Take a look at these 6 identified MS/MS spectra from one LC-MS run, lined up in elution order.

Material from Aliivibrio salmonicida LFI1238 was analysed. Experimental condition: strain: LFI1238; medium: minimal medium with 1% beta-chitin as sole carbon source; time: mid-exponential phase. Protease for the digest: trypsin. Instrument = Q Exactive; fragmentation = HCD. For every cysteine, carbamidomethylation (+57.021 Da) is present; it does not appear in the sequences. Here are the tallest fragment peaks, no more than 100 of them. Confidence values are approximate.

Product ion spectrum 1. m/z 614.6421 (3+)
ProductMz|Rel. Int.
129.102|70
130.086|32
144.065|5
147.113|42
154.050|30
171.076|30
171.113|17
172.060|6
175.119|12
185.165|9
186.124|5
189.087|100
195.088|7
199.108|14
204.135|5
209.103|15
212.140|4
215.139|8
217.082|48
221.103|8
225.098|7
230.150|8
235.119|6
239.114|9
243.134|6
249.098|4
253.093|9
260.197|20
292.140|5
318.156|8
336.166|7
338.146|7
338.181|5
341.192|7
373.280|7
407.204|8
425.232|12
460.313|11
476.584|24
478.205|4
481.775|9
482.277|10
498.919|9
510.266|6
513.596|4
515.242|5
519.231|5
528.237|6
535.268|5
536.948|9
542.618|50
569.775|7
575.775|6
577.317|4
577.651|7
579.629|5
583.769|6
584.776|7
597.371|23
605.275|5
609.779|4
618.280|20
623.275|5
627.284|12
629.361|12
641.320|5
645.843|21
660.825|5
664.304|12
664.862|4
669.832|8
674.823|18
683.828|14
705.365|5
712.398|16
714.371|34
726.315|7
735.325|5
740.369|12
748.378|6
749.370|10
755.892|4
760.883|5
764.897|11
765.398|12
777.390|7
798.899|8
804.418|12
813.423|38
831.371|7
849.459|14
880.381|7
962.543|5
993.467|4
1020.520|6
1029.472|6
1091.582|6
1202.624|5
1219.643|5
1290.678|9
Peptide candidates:
  SEPTHAQELHDHSLLK (secure, 99%)
Mass error: -1.2 ppm
Residues the ladder does not order: S1-E2
Labelled peaks: y1-18 = 129.102; y1-17 = 130.086; y1 = 147.113; int. PT-28 = 171.113; a2 = 189.087; int. PT = 199.108; int. HA = 209.103; int. EL-28 = 215.139; b2 = 217.082; int. TH-18 = 221.103; int. HS = 225.098; int. TH = 239.114; int. EL = 243.134; int. HD = 253.093; y2 = 260.197; int. PTH-18 = 318.156; int. PTH = 336.166; int. HSL = 338.181; y3 = 373.280; int. PTHA = 407.204; y7(2+) = 425.232; y4 = 460.313; y8(2+) = 481.775; y8(2+) iso1 = 482.277; y13(3+) = 510.266; y14(3+) = 542.618; y5 = 597.371; b6 = 623.275; y11(2+) = 645.843; int. PTHAQE = 664.304; y12-18(2+) = 705.365; y6 = 712.398; y12(2+) = 714.371; b13-18(2+) = 726.315; b13(2+) = 735.325; y13-18(2+) = 755.892; y13(2+) = 764.897; y13(2+) iso1 = 765.398; y14-18(2+) = 804.418; y14(2+) = 813.423; y7 = 849.459; b8 = 880.381; y8 = 962.543; b9 = 993.467; y9 = 1091.582; y10-17 = 1202.624; y10 = 1219.643; y11 = 1290.678

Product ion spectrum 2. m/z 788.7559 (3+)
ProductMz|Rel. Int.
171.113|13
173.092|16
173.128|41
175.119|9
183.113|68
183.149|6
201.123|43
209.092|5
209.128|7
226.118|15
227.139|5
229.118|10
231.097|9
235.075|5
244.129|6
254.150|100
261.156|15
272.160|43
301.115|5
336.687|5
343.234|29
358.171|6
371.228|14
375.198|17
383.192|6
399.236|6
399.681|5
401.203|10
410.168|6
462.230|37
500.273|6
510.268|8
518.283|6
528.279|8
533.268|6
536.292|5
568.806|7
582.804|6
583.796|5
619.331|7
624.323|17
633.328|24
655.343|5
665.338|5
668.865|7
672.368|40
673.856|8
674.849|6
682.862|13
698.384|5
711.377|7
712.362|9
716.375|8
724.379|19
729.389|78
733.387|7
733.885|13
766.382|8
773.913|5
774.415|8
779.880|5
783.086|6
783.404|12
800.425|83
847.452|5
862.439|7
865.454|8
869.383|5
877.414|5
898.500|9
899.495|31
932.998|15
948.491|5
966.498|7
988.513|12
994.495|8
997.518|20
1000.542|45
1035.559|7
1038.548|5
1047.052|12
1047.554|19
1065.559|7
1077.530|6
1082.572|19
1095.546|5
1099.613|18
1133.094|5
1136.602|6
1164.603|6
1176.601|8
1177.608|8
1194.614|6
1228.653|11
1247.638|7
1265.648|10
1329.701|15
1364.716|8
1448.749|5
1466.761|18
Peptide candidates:
  VTAVEGNKVHTEVTVAGPLSNNK (secure, 99%)
Mass error: +0.6 ppm
Residues the ladder does not order: G6-V9, P18-L19, N22-K23
Labelled peaks: int. AV = 171.113; int. TA = 173.092; a2 = 173.128; b2-18 = 183.113; b2 = 201.123; int. AGP = 226.118; int. VE = 229.118; int. TE = 231.097; y2-17 = 244.129; b3-18 = 254.150; y2 = 261.156; b3 = 272.160; int. EGN = 301.115; y6(2+) = 336.687; a4 = 343.234; y3-17 = 358.171; b4 = 371.228; y3 = 375.198; int. GNKV = 399.236; int. TAVE = 401.203; y4 = 462.230; b5 = 500.273; b10(2+) = 518.283; b11(2+) = 568.806; b12-18(2+) = 624.323; b12(2+) = 633.328; y6-17 = 655.343; y6 = 672.368; b13-18(2+) = 673.856; b13(2+) = 682.862; y7-18 = 711.377; y7-17 = 712.362; b14-18(2+) = 724.379; y7 = 729.389; b14(2+) = 733.387; y14(2+) = 733.885; b15-18(2+) = 773.913; b15-18(2+) iso1 = 774.415; parent-17(3+) = 783.086; y8 = 800.425; b9 = 898.500; y9 = 899.495; y18(2+) = 932.998; y19-18(2+) = 988.513; y19(2+) = 997.518; y10 = 1000.542; b10 = 1035.559; y20-17(2+) = 1038.548; y20(2+) = 1047.052; y20(2+) iso1 = 1047.554; y21(2+) = 1082.572; y11 = 1099.613; y22(2+) = 1133.094; b11 = 1136.602; y12 = 1228.653; b12-18 = 1247.638; b12 = 1265.648; y13 = 1329.701; b13 = 1364.716; b14-17 = 1448.749; y14 = 1466.761

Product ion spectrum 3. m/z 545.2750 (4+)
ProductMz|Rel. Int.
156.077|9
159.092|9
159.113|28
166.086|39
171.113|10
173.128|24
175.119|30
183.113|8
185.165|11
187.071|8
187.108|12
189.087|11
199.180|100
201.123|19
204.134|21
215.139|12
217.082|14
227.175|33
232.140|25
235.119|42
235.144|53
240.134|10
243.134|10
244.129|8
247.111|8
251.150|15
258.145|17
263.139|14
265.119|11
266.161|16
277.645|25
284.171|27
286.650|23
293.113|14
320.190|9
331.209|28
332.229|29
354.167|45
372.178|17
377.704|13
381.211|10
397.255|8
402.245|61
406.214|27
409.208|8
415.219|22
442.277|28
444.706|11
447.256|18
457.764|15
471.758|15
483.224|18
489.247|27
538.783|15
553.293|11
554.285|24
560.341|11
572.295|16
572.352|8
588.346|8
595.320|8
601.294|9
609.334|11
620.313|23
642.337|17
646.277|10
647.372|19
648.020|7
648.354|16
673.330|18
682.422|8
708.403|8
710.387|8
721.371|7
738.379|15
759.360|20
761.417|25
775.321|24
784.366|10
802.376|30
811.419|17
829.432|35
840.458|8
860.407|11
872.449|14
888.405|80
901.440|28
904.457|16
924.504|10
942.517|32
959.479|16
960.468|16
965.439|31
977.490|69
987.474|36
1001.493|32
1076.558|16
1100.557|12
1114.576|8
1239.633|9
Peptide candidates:
  LLITRDDTGEVYEEM[+15.9949]IHK (probable, 90%)
Mass error: +1.6 ppm
Residues the ladder does not order: I3-E10, E14-M15, H17-K18
Labelled peaks: a2 = 199.180; b2 = 227.175; y2-18 = 266.161; y2 = 284.171; y3 = 397.255; y7(2+) = 483.224; y5-64 = 609.334; y5 = 673.330; y6-64 = 738.379; y6-18 = 784.366; y6 = 802.376; y7-64 = 901.440; y7 = 965.439; b10 = 1114.576

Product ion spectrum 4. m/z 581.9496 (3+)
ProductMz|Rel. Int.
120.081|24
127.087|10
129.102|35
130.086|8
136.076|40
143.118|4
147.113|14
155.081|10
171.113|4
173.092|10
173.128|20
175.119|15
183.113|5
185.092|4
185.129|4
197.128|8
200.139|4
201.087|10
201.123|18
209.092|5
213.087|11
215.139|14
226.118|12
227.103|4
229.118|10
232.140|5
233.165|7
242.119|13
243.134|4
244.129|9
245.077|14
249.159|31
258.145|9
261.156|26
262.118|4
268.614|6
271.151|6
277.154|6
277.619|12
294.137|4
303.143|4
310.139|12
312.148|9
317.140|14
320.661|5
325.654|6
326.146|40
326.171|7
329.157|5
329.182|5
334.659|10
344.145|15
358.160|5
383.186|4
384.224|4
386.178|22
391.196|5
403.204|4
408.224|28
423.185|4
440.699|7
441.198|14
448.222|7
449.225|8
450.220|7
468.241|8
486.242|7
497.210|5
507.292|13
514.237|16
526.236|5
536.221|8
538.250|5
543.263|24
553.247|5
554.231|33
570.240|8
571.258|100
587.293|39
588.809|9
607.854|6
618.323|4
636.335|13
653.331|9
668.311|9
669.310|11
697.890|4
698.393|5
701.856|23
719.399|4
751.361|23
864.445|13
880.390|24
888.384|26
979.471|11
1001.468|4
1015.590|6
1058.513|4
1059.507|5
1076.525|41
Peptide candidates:
  GGRDQGPPDLDEVFNK (secure, 99%)
Mass error: +2.6 ppm
Residues the ladder does not order: G1-R3
Labelled peaks: F immonium = 120.081; int. GP-28 = 127.087; y1-18 = 129.102; y1-17 = 130.086; y1 = 147.113; int. GP = 155.081; int. PD-28 = 185.092; int. DL-28 = 201.123; int. PD = 213.087; int. DL = 229.118; y2-17 = 244.129; int. DE = 245.077; y2 = 261.156; int. FN = 262.118; b3 = 271.151; b6-17(2+) = 277.619; int. PPD = 310.139; b7-18(2+) = 325.654; b7-17(2+) = 326.146; int. PDL = 326.171; int. GRD = 329.157; b7(2+) = 334.659; int. DLD = 344.145; int. LDE = 358.160; b8(2+) = 383.186; b4 = 386.178; y3-17 = 391.196; y3 = 408.224; b9(2+) = 440.699; int. PDLD = 441.198; a5 = 486.242; b5-17 = 497.210; y4 = 507.292; b5 = 514.237; int. PPDLD = 538.250; a6 = 543.263; b6-18 = 553.247; b6-17 = 554.231; int. PDLDE = 570.240; b6 = 571.258; y10(2+) = 587.293; y5-18 = 618.323; y5 = 636.335; b7 = 668.311; int. PDLDEV = 669.310; y6 = 751.361; y7 = 864.445; b9 = 880.390; y8 = 979.471; y9-18 = 1058.513; y9-17 = 1059.507; y9 = 1076.525

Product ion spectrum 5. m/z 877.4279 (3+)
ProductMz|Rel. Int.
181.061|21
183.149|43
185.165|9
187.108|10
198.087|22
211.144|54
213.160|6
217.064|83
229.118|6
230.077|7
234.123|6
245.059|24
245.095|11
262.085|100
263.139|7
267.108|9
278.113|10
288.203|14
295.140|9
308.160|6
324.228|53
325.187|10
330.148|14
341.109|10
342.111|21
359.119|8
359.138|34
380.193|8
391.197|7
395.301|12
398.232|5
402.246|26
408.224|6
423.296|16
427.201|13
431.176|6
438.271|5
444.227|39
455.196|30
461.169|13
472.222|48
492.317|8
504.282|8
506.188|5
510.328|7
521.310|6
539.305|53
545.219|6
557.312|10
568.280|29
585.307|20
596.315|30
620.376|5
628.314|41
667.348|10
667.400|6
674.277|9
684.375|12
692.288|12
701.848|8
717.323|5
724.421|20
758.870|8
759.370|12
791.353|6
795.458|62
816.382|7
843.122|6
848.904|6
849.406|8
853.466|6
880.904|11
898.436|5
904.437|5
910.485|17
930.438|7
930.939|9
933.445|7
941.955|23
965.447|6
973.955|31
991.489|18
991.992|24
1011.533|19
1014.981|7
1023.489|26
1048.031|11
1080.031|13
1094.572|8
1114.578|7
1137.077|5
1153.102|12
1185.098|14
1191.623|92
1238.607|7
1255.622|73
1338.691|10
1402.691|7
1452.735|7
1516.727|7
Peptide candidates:
  M[+15.9949]NPLLVSVEDNFPM[+15.9949]TDAGKHNIR (secure, 99%)
Mass error: -0.4 ppm
Residues the ladder does not order: M1-N2, P13-M14, I22-R23
Labelled peaks: int. PL-28 = 183.149; int. LV-28 = 185.165; int. VS = 187.108; b2-64 = 198.087; int. PL = 211.144; int. LV = 213.160; int. VE = 229.118; int. DN = 230.077; b2-17 = 245.059; int. PM[+15.9949] = 245.095; b2 = 262.085; y2 = 288.203; b3-64 = 295.140; int. PLL = 324.228; int. NPL = 325.187; int. EDN-18 = 341.109; b3-17 = 342.111; int. EDN = 359.119; b3 = 359.138; y7(2+) = 398.232; y3 = 402.246; b4-64 = 408.224; int. PLLV = 423.296; int. SVED = 431.176; int. NPLL = 438.271; a4 = 444.227; b4-17 = 455.196; int. PM[+15.9949]TD = 461.169; b4 = 472.222; int. EDNF = 506.188; int. PLLVS = 510.328; b5-64 = 521.310; y4 = 539.305; a5 = 557.312; b5-17 = 568.280; b5 = 585.307; y11-64(2+) = 596.315; b6-64 = 620.376; y11(2+) = 628.314; b6-17 = 667.348; y5 = 667.400; b6 = 684.375; y12(2+) = 701.848; y6 = 724.421; y13(2+) = 758.870; y13(2+) iso1 = 759.370; y7 = 795.458; y14(2+) = 816.382; y15-64(2+) = 848.904; y15-64(2+) iso1 = 849.406; y15(2+) = 880.904; y16-64(2+) = 898.436; y8 = 910.485; y16(2+) = 930.438; y16(2+) iso1 = 930.939; y17-64(2+) = 941.955; y17-17(2+) = 965.447; y17(2+) = 973.955; y18-64(2+) = 991.489; y18-64(2+) iso1 = 991.992; y9 = 1011.533; y18-17(2+) = 1014.981; y18(2+) = 1023.489; y19-64(2+) = 1048.031; y19(2+) = 1080.031; y10-64 = 1094.572; y21-64(2+) = 1153.102; y21(2+) = 1185.098; y11-64 = 1191.623; y11 = 1255.622; y12-64 = 1338.691; y12 = 1402.691; y13-64 = 1452.735; y13 = 1516.727

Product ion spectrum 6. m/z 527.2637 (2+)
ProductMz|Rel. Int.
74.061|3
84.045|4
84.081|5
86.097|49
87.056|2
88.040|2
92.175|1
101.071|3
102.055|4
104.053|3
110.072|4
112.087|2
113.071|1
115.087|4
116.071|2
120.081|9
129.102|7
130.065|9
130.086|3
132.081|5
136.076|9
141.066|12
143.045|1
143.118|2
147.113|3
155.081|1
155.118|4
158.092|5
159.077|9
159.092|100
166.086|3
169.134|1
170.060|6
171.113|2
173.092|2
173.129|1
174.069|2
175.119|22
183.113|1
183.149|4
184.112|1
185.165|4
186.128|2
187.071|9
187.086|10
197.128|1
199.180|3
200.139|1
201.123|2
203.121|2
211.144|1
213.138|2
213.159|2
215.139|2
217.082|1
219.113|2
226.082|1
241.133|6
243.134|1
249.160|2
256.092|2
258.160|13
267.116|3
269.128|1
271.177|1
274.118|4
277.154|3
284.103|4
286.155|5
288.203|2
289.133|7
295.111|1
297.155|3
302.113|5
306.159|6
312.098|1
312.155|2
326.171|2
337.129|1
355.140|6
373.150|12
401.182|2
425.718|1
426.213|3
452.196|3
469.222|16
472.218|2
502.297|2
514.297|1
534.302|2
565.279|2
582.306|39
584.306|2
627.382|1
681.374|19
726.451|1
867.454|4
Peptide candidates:
  ADWVLYMR (secure, 99%)
Mass error: +1.4 ppm
Residues the ladder does not order: A1-D2
Labelled peaks: L/I immonium = 86.097; D immonium = 88.040; M immonium = 104.053; R-17 immonium = 112.087; Y immonium = 136.076; y1-17 = 158.092; a2 = 159.077; W immonium = 159.092; y1 = 175.119; int. VL-28 = 185.165; b2 = 187.071; int. VL = 213.159; int. LY-28 = 249.160; int. WV-28 = 258.160; int. YM-28 = 267.116; int. DW-28 = 274.118; int. LY = 277.154; int. WV = 286.155; y2-17 = 289.133; int. YM = 295.111; int. DW = 302.113; y2 = 306.159; b3-18 = 355.140; b3 = 373.150; int. DWV = 401.182; y6-17(2+) = 425.718; y3-17 = 452.196; y3 = 469.222; b4 = 472.218; y4-17 = 565.279; y4 = 582.306; y5 = 681.374; y6 = 867.454